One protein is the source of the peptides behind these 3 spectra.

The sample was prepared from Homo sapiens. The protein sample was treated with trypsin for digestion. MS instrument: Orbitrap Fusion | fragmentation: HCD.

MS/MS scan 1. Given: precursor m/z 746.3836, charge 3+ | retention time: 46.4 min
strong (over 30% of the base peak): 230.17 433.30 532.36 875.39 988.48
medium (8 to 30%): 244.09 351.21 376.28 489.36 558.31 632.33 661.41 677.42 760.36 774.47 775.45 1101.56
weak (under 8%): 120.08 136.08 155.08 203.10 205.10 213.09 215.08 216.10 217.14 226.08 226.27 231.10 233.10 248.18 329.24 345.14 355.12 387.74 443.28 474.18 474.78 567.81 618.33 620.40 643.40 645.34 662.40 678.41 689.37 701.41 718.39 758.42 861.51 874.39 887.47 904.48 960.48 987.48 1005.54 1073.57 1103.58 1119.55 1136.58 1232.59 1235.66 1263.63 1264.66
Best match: (+229.16)-VNDSDDLIMTENEVGK(+229.16)
Match confidence: almost certain
Fragment matches:
  875.39 b6
  988.48 b7
  433.30 y2
  532.36 y3
  230.17 cleaved tag
  1101.56 b8
  376.28 y1
  775.45 y5
  558.31 b3
  760.36 b5
  244.09 internal-EN
  661.41 y4
  231.10 internal-TE
  215.08 internal-MT-H2O
  226.08 internal-EN-H2O
  1005.54 y7
  1232.59 b9
  904.48 y6
  329.24 b1
  1119.55 y8-NH3
  233.10 internal-MT
  1136.58 y8
  960.48 a7
  643.40 y4-H2O
  887.47 y6-NH3
  345.14 internal-TEN
  645.34 b4
  443.28 b2
  1073.57 a8
  216.10 internal-EN-CO
  205.10 internal-MT-CO
  758.42 y5-NH3
  203.10 internal-TE-CO
  474.18 internal-TENE
  213.09 internal-TE-H2O

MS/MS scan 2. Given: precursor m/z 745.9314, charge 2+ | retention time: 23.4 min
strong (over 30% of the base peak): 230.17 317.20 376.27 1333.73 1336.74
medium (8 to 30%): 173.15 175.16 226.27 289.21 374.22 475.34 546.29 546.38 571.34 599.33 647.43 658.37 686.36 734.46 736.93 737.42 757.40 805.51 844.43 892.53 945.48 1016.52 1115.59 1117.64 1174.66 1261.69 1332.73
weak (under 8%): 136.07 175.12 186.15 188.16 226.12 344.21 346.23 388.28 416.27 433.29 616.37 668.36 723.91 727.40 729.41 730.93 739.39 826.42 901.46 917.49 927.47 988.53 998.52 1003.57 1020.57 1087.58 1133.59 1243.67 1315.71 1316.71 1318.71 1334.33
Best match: (+229.16)-SGPQSASTAVK(+229.16)
Match confidence: almost certain
Fragment matches:
  230.17 cleaved tag
  376.27 y1
  317.20 b1
  1016.52 b9
  374.22 b2
  734.46 y5
  475.34 y2
  1115.59 b10
  757.40 b6
  686.36 b5
  1174.66 y10
  599.33 b4
  945.48 b8
  805.51 y6
  736.93 precursor-H2O^2
  546.38 y3
  892.53 y7
  1117.64 y9
  737.42 precursor-NH3^2
  289.21 a1
  844.43 b7
  647.43 y4
  571.34 a4
  658.37 a5
  729.41 a6
  927.47 b8-H2O
  998.52 b9-H2O
  988.53 a9
  226.12 internal-PQ
  917.49 a8
  346.23 a2
  668.36 b5-H2O
  826.42 b7-H2O
  1003.57 y8-NH3
  739.39 b6-H2O

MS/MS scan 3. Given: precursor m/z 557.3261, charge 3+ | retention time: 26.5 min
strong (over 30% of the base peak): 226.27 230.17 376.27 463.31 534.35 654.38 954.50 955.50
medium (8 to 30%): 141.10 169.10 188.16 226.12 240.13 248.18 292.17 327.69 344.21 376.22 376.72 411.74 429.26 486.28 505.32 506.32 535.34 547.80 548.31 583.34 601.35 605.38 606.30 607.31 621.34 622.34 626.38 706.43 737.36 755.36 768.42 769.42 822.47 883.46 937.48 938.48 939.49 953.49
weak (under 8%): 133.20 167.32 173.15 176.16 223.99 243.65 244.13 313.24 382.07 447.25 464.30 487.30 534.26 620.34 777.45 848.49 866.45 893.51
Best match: (+229.16)-QAGPAPAAATAASK(+229.16)
Match confidence: almost certain
Fragment matches:
  230.17 cleaved tag
  654.38 b5
  463.31 y2
  534.35 y3
  376.27 y1
  486.28 b3
  822.47 b7
  605.38 y4
  626.38 a5
  240.13 internal-APA
  706.43 y5
  429.26 b2
  226.12 internal-AGP
  583.34 b4
  621.34 y12^2
  893.51 b8
  848.49 y7
  244.13 internal-AAT

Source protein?
Death-inducer obliterator 1 (DIDO1, Q9BTC0).